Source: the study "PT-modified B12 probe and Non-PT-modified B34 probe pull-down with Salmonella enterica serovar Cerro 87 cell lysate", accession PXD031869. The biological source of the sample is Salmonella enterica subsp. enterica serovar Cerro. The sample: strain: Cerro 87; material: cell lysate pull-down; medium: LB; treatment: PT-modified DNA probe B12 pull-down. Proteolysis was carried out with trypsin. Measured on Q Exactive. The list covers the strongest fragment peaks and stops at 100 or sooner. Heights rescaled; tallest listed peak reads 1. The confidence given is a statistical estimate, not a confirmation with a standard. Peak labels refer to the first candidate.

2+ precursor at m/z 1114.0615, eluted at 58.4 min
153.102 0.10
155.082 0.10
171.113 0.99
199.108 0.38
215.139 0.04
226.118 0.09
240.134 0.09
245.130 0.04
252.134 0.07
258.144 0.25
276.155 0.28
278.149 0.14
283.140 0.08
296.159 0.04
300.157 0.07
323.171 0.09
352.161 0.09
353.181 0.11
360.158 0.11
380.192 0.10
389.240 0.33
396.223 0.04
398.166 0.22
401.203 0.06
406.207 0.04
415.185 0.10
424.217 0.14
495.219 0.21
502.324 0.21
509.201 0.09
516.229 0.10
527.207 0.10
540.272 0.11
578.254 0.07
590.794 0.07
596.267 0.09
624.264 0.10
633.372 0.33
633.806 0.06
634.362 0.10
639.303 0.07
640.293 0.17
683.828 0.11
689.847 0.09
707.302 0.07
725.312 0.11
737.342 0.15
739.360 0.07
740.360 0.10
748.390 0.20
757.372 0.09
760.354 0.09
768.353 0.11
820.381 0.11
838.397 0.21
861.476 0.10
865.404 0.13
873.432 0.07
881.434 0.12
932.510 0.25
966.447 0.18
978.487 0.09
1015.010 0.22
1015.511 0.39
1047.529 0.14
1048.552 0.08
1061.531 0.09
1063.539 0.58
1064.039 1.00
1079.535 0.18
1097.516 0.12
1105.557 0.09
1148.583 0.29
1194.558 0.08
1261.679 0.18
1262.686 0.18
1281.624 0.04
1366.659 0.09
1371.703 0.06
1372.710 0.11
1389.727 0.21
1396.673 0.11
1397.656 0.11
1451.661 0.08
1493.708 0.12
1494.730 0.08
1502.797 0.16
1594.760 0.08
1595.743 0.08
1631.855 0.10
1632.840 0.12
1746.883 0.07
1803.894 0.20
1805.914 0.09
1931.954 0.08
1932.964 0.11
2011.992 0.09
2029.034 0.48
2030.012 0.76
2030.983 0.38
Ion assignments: 155.082 -> int PG, 171.113 -> a2, 199.108 -> b2, 215.139 -> int LT, 226.118 -> int PGA, 245.130 -> int ML, 252.134 -> int PPG, 258.144 -> y2-H2O, 276.155 -> y2, 278.149 -> b3-H2O, 283.140 -> int PGAG, 296.159 -> b3, 300.157 -> int DAI, 323.171 -> int PPGA, 353.181 -> b4, 360.158 -> int IDM, 380.192 -> int PPGAG, 389.240 -> y3, 396.223 -> a5, 398.166 -> int PGAGD, 401.203 -> int LTDA, 406.207 -> b5-H2O, 415.185 -> int GDEI, 424.217 -> b5, 495.219 -> int PPGAGD, 502.324 -> y4, 527.207 -> int PGAGDE, 578.254 -> b7-H2O, 596.267 -> b7, 633.372 -> y5, 707.302 -> b8-H2O, 725.312 -> b8, 748.390 -> y6, 820.381 -> b9-H2O, 838.397 -> b9, 861.476 -> y7, 932.510 -> y8, 966.447 -> b10, 1015.010 -> y19(2+), 1015.511 -> y19(2+)+i, 1047.529 -> y9, 1061.531 -> b11-H2O, 1063.539 -> y20(2+), 1064.039 -> y20(2+)+i, 1079.535 -> b11, 1105.557 -> precursor-NH3(2+), 1148.583 -> y10, 1261.679 -> y11, 1262.686 -> y11+i, 1366.659 -> b14, 1371.703 -> y12-H2O, 1372.710 -> y12-NH3, 1389.727 -> y12, 1502.797 -> y13, 1594.760 -> b16, 1631.855 -> y14, 1746.883 -> y15, 1803.894 -> y16, 1931.954 -> y18, 1932.964 -> y18+i, 2011.992 -> y19-NH3, 2029.034 -> y19
Call: TPPGAGDEIQLTDAIDMLIEK
Chance of being right: 99%
Modified residues: none
Molecular formula: C96H159N23O35S
Calculated mass: 2226.1090 Da
Share of listed intensity explained: 71%
Backbone bonds with an ion: 19 of 20
Source protein: UTP--glucose-1-phosphate uridylyltransferase (galU, A0A2T9QFF8)
Protein positions: 231-251
Taxon: Salmonella enterica
Neutral mass: 2226.108 Da
Order not shown by the fragments: E20-K21